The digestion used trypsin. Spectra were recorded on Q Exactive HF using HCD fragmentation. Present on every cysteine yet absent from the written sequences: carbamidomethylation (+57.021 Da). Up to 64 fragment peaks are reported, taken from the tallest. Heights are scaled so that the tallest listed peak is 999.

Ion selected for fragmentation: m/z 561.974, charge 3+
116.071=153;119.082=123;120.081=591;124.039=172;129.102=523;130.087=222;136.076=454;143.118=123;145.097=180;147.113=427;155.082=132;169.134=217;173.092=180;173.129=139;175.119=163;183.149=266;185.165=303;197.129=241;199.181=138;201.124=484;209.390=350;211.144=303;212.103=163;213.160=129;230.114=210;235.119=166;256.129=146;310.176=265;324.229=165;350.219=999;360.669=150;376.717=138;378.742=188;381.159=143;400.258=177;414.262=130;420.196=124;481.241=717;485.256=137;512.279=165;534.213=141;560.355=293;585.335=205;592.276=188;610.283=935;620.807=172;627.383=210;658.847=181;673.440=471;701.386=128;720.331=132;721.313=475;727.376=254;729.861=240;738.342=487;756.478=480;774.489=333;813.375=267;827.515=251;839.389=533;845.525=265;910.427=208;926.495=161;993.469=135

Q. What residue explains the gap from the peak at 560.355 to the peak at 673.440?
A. A difference of 113.085 is observed; it matches leucine or isoleucine (L/I), residue mass 113.084.

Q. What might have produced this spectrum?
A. VLHPLLTATQEGNYK (confidence 99%)

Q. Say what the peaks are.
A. b3 (350.22), y5 (610.28), y4 (481.24), y7 (839.39), y1-H2O (129.10), y6 (738.34), b7-H2O (756.48), y6-NH3 (721.31), b6 (673.44), imm. Y (136.08), y1 (147.11), b7 (774.49), internal PL (211.14), a2 (185.17), b5 (560.36), internal PL-CO (183.15), y2 (310.18), b8 (845.53), y13-H2O^2+ (727.38), b8-H2O (827.52), y1-NH3 (130.09), internal TQ (230.11), y8 (910.43), y5-H2O (592.28), b7-H2O^2+ (378.74), y12-H2O^2+ (658.85), internal TA (173.09), internal TA-CO (145.10), internal HP (235.12), internal PLL (324.23), internal TQ-H2O (212.10), y6-H2O^2+ (360.67), y9-H2O (993.47), internal TA-H2O (155.08), y6-H2O (720.33), b8-H2O^2+ (414.26), b2 (213.16), y7^2+ (420.20)

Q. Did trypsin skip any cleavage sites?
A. No missed sites.

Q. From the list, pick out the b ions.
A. b2, b3, b5, b6, b7 and b8.

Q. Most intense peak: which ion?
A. It is b3 at m/z 350.219: the first 3 residues (VLH), charge 1+.

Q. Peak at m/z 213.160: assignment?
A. What appears at m/z 213.160 is b2, namely the first 2 residues (VL), charge 1+.